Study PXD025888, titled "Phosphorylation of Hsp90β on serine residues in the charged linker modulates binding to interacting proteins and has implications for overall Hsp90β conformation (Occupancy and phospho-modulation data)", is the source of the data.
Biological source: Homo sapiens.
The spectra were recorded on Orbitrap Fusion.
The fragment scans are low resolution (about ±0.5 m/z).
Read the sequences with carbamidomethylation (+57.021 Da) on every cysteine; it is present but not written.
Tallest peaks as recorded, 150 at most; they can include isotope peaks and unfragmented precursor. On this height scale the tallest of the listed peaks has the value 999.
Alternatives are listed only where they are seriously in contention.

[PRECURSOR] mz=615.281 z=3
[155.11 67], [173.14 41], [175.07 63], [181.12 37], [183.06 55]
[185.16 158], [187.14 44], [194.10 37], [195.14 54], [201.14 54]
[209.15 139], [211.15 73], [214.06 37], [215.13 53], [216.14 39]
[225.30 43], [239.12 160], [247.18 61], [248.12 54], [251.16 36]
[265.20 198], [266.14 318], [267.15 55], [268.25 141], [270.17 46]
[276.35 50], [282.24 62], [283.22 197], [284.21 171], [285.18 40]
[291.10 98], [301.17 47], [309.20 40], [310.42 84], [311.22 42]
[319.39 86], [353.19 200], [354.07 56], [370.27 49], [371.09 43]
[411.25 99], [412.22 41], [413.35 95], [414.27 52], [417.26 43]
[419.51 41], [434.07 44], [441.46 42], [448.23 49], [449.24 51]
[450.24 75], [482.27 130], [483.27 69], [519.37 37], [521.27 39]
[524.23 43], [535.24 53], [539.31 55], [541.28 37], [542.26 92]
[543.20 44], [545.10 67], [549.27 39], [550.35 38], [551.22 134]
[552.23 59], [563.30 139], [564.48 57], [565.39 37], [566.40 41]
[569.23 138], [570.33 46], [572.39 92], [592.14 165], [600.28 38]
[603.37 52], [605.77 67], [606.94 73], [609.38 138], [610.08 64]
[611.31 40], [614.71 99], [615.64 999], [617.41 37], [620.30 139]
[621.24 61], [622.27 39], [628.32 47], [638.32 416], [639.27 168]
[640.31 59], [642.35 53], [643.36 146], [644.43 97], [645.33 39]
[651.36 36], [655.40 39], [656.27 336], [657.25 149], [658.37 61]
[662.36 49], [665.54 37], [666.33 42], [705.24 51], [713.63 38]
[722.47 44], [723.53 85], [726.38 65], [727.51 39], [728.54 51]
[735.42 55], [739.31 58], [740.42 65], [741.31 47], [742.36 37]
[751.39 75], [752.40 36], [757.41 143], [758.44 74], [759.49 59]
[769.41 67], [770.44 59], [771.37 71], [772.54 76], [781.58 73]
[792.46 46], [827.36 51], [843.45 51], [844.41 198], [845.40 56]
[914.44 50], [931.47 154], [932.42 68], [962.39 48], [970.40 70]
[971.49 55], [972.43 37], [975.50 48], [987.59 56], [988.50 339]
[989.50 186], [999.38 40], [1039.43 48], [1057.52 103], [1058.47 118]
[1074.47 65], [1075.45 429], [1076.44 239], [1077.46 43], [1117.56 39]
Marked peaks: 181.12: a2 | 185.16: y1 | 209.15: b2 | 266.14: y2-H2O | 268.25: a3 | 284.21: y2 | 411.25: b4 | 413.35: y3 | 482.27: b5 | 542.26: y4 | 543.20: y4 M+1 | 551.22: b6-H2O | 552.23: b6-H2O M+1 | 569.23: b6 | 570.33: b6 M+1 | 609.38: precursor-H2O 3+ | 638.32: y12 2+ or b7-H2O | 643.36: y5 | 656.27: b7 | 657.25: b7 M+1 | 740.42: y6-NH3 | 751.39: b8-H2O | 752.40: b8-H2O M+1 | 757.41: y6 | 758.44: y6 M+1 | 769.41: b8 | 827.36: y7-NH3 | 844.41: y7 | 845.40: y7 M+1 | 914.44: y8-NH3 | 931.47: y8 | 932.42: y8 M+1 | 988.50: y9 | 989.50: y9 M+1 | 1075.45: y10 | 1076.44: y10 M+1
Putative peptide: HASDASSISGSSNTEEVR[Label:13C(6)15N(4)] (very high)
Modifications: a heavy SILAC label on R18
Elemental formula: C65[13C]6H116N20[15N]4O33
Calculated mass: 1842.8219 Da
Backbone bonds with an ion: 15 of 17
Species: Homo sapiens
Neutral mass: 1842.821 Da